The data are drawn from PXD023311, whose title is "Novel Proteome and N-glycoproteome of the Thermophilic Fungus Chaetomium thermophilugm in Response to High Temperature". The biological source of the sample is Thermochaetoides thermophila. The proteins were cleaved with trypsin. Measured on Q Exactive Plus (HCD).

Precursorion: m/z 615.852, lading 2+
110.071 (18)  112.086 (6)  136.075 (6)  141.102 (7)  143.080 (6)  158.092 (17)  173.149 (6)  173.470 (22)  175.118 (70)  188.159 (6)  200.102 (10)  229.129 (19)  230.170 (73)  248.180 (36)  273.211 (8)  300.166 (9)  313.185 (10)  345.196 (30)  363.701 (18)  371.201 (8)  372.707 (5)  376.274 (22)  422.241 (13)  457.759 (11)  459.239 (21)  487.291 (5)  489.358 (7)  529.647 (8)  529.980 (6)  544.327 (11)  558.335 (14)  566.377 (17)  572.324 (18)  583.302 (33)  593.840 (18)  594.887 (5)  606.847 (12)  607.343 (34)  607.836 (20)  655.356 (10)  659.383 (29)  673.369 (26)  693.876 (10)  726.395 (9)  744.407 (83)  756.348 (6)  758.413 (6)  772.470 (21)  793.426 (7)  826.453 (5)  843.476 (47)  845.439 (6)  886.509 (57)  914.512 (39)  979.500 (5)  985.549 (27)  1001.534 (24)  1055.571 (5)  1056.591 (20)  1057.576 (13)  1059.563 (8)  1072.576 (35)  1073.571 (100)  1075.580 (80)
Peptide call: (tmt)-DNLTAVAAAR, near certain
Mods: a TMT 6/10/11-plex tag on the N-terminus | Molecular formula: C49[13C]4H92N15[15N]O17 | Calculated monoisotopic mass: 1229.6931 Da | Explained intensity: 54% | Bond coverage: 9 of 9 | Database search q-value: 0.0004 | Organism: Chaetomium thermophilum | Measured neutral mass: 1229.689 Da | Order taken from the database: none
Peak labels:
110.071 (18)(n/a)  112.086 (6)(immonium R-NH3)  136.075 (6)(n/a)  141.102 (7)(n/a)  143.080 (6)(internal AA)  158.092 (17)(y1-NH3)  173.149 (6)(n/a)  173.470 (22)(n/a)  175.118 (70)(y1)  188.159 (6)(n/a)  200.102 (10)(n/a)  229.129 (19)(y2-NH3)  230.170 (73)(tag ion)  248.180 (36)(n/a)  273.211 (8)(n/a)  300.166 (9)(y3-NH3)  313.185 (10)(internal AVAA)  345.196 (30)(b1)  363.701 (18)(n/a)  371.201 (8)(y4-NH3)  372.707 (5)(n/a)  376.274 (22)(n/a)  422.241 (13)(n/a)  457.759 (11)(n/a)  459.239 (21)(b2)  487.291 (5)(n/a)  489.358 (7)(n/a)  529.647 (8)(n/a)  529.980 (6)(n/a)  544.327 (11)(a3)  558.335 (14)(y6)  566.377 (17)(n/a)  572.324 (18)(b3)  583.302 (33)(n/a)  593.840 (18)(n/a)  594.887 (5)(n/a)  606.847 (12)(precursor-H2O²⁺)  607.343 (34)(precursor-NH3²⁺)  607.836 (20)(n/a)  655.356 (10)(b4-H2O)  659.383 (29)(y7)  673.369 (26)(b4)  693.876 (10)(n/a)  726.395 (9)(b5-H2O)  744.407 (83)(b5)  756.348 (6)(n/a)  758.413 (6)(n/a)  772.470 (21)(y8)  793.426 (7)(n/a)  826.453 (5)(b6-NH3)  843.476 (47)(b6)  845.439 (6)(n/a)  886.509 (57)(y9)  914.512 (39)(b7)  979.500 (5)(n/a)  985.549 (27)(b8)  1001.534 (24)(n/a)  1055.571 (5)(n/a)  1056.591 (20)(b9)  1057.576 (13)(n/a)  1059.563 (8)(n/a)  1072.576 (35)(n/a)  1073.571 (100)(n/a)  1075.580 (80)(n/a)